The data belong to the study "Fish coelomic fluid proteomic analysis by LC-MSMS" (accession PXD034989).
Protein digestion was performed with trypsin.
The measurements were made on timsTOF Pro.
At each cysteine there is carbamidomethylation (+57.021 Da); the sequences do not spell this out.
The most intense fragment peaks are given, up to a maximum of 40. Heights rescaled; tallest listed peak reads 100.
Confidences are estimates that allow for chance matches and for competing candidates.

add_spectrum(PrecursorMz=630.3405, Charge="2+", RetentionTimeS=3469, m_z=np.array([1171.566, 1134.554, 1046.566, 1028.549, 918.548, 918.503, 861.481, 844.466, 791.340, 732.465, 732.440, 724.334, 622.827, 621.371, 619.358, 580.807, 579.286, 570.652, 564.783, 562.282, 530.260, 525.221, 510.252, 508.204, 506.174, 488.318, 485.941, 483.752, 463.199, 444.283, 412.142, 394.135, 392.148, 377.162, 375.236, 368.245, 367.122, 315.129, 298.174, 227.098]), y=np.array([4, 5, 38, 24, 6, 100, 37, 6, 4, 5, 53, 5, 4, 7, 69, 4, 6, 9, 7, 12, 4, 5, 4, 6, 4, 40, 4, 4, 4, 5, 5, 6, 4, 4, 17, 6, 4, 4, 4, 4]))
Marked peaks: 918.50 y8, 619.36 y5, 732.44 y6, 488.32 y4, 1046.57 y9, 861.48 y7, 1028.55 y9-H2O, 375.24 y3, 844.47 y7-NH3, 580.81 y10²⁺, 315.13 internal QGE
ID: VNQGELMLSLR
Confidence: very high
Chemical formula: C53H94N16O17S
Calculated monoisotopic mass: 1258.6704 Da
Error: -3.1 ppm
Bond coverage: 8 of 10
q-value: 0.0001
Protein match: Alpha-2-macroglobulin isoform X1 (LOC106597686, A0ABM3FAW5)
Location: 519-529
Neutral mass: 1258.666 Da
Order not fixed by the main ion series: S9-R11